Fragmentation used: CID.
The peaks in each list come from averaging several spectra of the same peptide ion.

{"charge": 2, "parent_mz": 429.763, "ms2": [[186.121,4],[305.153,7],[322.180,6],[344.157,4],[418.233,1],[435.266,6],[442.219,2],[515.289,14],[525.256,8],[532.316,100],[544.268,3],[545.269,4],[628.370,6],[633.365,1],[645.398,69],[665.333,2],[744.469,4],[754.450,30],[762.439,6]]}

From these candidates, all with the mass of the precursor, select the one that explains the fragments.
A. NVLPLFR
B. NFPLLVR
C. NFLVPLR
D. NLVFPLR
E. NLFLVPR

A, peptide NVLPLFR.

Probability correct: 0.99
Peak identities:
322.180,y2
435.266,y3
532.316,y4
645.398,y5
744.469,y6
305.153,y2-NH3
418.233,y3-NH3
515.289,y4-NH3
628.370,y5-NH3
186.121,a2